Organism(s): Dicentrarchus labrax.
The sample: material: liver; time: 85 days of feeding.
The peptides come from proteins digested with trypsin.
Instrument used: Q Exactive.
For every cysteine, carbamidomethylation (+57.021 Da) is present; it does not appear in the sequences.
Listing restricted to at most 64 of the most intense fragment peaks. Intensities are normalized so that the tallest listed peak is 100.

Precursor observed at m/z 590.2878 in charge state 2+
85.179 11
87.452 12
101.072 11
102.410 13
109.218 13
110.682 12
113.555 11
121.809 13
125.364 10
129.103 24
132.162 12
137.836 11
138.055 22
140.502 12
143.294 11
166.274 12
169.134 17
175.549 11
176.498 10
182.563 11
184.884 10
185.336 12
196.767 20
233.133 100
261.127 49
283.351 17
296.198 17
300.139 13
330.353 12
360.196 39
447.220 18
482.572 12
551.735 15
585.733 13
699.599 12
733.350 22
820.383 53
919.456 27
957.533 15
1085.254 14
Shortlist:
* M(ox)LVSGAASGQDK	90%
Theoretical neutral mass: 1178.5601 Da | Matched intensity: 48% | Bond coverage: 4 of 11 | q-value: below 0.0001 | Source protein: Talin 2a (tln2a, A0A8C4IQ23) | Protein positions: 2053-2064 | Species: Dicentrarchus labrax
Explained peaks: 820.383 = y9, 919.456 = y10, 261.127 = b2, 360.196 = b3, 447.220 = b4, 733.350 = b8, 129.103 = y1-H2O, 296.198 = b3-CH4SO, 233.133 = a2, 101.072 = Q immonium